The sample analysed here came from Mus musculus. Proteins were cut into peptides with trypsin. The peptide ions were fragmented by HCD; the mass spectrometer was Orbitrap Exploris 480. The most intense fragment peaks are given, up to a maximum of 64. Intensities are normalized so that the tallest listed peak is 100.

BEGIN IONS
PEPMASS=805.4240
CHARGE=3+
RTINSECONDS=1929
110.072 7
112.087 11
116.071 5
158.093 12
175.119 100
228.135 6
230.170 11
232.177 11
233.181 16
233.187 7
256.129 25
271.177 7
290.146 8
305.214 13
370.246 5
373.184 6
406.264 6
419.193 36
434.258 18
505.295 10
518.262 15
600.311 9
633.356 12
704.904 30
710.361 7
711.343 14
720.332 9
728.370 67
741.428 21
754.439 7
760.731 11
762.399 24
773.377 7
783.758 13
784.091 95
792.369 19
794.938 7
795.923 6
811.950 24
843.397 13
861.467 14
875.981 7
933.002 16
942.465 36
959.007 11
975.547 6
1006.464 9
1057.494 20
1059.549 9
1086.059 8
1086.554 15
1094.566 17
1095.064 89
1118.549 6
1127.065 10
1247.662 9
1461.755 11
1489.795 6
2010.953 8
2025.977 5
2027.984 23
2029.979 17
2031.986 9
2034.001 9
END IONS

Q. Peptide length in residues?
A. It contains 15 residues.

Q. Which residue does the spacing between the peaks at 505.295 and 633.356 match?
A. Subtraction gives 128.061, which matches the residue mass of glutamine (Q) (128.059).

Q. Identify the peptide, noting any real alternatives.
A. [TMTpro]-EAQEVK[TMTpro]DVDQNLM[Oxidation]DR [0.99]

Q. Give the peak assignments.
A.
| m/z | ion |
|---|---|
| 175.119 | y1 +R |
| 290.146 | y2 +D |
| 792.369 | y6 |
| 1006.464 | y8 +VD |
| 434.258 | b1 +[TMTpro]-E |
| 505.295 | b2 +A |
| 633.356 | b3 +Q |
| 762.399 | b4 +E |
| 861.467 | b5 +V |
| 704.904 | b7²⁺ +K[TMTpro]D |
| 754.439 | b8²⁺ +V |
| 811.950 | b9²⁺ +D |
| 875.981 | b10²⁺ +Q |
| 933.002 | b11²⁺ +N |
| 158.093 | y1-NH3 |
| 373.184 | y3-CH4SO |
| 600.311 | y5-CH4SO |
| 728.370 | y6-CH4SO |
| 843.397 | y7-CH4SO |
| 942.465 | y8-CH4SO |
| 1057.494 | y9-CH4SO |
| 1489.795 | y10-CH4SO |
| 406.264 | a1 |
| 784.091 | parent-CH4SO³⁺ |
| 112.087 | imm R-NH3 |
| 305.214 | tag ion |

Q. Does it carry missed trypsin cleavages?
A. Missed cleavage count: 1; located after K6.

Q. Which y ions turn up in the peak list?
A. y1, y2, y6 and y8.